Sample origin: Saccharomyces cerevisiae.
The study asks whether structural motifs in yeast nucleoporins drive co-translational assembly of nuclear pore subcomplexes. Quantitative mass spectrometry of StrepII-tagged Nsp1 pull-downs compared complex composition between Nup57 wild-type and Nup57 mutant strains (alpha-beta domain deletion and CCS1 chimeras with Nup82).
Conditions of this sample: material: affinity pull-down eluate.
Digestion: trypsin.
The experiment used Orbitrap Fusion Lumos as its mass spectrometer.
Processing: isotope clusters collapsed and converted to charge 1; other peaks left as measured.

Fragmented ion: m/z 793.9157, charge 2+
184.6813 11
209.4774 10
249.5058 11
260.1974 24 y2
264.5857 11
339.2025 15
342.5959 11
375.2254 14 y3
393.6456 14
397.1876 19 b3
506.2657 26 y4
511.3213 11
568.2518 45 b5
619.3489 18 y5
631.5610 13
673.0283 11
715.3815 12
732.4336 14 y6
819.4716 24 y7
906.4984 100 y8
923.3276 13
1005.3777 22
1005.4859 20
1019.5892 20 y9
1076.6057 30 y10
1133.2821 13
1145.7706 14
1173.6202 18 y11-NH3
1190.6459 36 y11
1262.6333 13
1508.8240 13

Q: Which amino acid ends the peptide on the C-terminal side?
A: Lysine (K)

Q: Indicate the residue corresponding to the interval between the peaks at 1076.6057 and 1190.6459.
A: Gap 114.0402: asparagine (N), residue mass 114.0429.

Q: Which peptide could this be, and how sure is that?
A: (pyro)-QWVNGLSSLIMDLK
Certainty: 0.99

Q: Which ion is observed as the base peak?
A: It is y8 at m/z 906.4984: the last 8 residues (SSLIMDLK), charge 1+.

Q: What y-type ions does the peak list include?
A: y2, y3, y4, y5, y6, y7, y8, y9, y10 and y11.

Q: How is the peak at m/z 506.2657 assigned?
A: For m/z 506.2657, the assignment is y4: the last 4 residues (MDLK), charge 1+.

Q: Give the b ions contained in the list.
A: b3 and b5.